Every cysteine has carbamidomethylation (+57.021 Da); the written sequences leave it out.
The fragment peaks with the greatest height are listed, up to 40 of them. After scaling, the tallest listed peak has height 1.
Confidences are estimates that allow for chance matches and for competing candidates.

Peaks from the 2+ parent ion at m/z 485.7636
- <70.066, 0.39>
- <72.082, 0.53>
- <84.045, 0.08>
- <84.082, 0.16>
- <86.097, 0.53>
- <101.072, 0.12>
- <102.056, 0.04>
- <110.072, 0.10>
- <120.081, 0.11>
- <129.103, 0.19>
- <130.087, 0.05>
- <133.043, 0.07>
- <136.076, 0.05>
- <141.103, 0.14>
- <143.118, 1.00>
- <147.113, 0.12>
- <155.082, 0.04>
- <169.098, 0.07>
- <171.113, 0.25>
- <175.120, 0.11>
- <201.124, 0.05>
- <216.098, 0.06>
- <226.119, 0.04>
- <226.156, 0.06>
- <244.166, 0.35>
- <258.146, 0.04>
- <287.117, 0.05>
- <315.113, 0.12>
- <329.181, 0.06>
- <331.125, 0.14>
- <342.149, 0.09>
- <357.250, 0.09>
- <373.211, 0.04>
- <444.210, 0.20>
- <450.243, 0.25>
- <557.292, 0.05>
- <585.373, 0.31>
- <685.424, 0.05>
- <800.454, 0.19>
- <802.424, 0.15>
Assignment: APGCPLSIR
Confidence: 90%
Modified residues: only the fixed ones; Calculated monoisotopic mass: 969.5066 Da; Precursor mass error: +6.2 ppm; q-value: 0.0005; Protein match: Adhesion G protein-coupled receptor A2 (ADGRA2, Q96PE1); Residues: 34-42; Species: Homo sapiens; Observed mass: 969.513 Da; Cleavage: one end was not made by the enzyme
What each peak is:
* 175.120 = y1
* 585.373 = y5
* 802.424 = y7
* 450.243 = y8++
* 169.098 = b2
* 226.119 = b3
* 141.103 = a2
* 315.113 = internal-PGC
* 70.066 = immonium P
* 86.097 = immonium L/I
* 133.043 = immonium C(cam)

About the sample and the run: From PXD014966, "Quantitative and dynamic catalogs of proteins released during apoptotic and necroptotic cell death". Sample organism: Homo sapiens. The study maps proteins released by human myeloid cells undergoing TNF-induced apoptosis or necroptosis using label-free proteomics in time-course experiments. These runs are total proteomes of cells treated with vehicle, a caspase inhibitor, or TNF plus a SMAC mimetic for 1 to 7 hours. Proteins were subjected to digestion with trypsin. Fragmentation by HCD.